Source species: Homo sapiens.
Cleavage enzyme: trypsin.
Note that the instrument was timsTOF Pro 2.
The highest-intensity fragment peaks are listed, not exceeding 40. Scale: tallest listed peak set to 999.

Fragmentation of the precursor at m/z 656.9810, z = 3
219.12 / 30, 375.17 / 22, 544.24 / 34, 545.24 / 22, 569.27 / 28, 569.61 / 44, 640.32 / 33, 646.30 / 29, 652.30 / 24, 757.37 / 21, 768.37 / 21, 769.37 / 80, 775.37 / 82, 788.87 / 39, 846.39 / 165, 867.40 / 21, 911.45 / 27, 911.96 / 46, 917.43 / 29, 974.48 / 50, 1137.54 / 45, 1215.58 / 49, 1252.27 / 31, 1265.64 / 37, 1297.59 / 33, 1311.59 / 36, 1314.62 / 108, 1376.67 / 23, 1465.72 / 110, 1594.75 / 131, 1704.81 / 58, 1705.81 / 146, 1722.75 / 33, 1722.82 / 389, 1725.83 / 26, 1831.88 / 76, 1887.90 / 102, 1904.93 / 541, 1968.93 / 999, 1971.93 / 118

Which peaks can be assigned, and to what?
219.12 (a2) | 375.17 (b3) | 569.27 (y9++) | 646.30 (y5) | 788.87 (y13-H2O++) | 846.39 (y7) | 911.45 (y15++) | 911.96 (y15++ iso1) | 974.48 (y8) | 1137.54 (y9) | 1265.64 (y10) | 1376.67 (y11-H2O) | 1465.72 (y12) | 1594.75 (y13) | 1704.81 (y14-H2O) | 1705.81 (y14-NH3) | 1722.82 (y14) | 1968.93 (prec)

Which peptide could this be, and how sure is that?
M[Oxidation]VQEAEKYKAEDEVQR
Certainty: 99%

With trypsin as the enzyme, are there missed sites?
2, namely after K7 and K9.

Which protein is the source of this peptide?
Heat shock 70 kDa protein 1A (HSPA1A, P0DMV8), residues 518 to 533.